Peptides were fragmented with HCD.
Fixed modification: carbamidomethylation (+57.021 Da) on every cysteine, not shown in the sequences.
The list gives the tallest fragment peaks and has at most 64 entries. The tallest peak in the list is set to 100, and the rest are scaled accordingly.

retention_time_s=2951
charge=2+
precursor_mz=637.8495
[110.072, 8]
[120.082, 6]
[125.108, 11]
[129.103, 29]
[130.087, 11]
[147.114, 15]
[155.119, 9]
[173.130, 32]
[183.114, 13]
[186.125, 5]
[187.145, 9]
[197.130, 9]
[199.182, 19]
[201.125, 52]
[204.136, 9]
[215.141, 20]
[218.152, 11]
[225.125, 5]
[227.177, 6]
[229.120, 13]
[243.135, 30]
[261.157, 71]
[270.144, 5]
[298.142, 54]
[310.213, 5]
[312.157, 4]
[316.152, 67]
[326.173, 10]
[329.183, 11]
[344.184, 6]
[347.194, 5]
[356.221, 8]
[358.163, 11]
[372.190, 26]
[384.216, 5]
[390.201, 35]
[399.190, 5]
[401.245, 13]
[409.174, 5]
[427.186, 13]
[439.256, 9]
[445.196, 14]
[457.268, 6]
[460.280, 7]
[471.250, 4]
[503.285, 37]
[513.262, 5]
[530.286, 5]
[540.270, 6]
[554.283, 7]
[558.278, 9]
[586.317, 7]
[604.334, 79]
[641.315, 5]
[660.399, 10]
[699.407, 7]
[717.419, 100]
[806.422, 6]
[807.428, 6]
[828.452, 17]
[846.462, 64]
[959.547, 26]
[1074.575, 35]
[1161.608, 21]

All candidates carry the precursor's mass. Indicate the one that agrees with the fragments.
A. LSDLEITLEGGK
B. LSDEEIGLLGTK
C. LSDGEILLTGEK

The answer is A. Matched b and y ions by option: 14 for A, 7 for B and 7 for C.

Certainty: firm
Peak assignments:
* 147.114 = y1
* 204.136 = y2
* 261.157 = y3
* 390.201 = y4
* 503.285 = y5
* 604.334 = y6
* 717.419 = y7
* 846.462 = y8
* 959.547 = y9
* 1074.575 = y10
* 1161.608 = y11
* 201.125 = b2
* 316.152 = b3
* 558.278 = b5
* 129.103 = y1-H2O
* 130.087 = y1-NH3
* 186.125 = y2-H2O
* 372.190 = y4-H2O
* 586.317 = y6-H2O
* 699.407 = y7-H2O
* 828.452 = y8-H2O
* 183.114 = b2-H2O
* 298.142 = b3-H2O
* 540.270 = b5-H2O
* 173.130 = a2
* 530.286 = a5
* 187.145 = IT-CO internal
* 197.130 = IT-H2O internal
* 215.141 = IT internal
* 225.125 = LE-H2O internal
* 229.120 = DL internal
* 243.135 = LE internal
* 326.173 = EIT-H2O internal
* 344.184 = EIT internal
* 356.221 = LEI internal
* 358.163 = DLE internal
* 445.196 = SDLE internal
* 457.268 = LEIT internal
* 471.250 = DLEI internal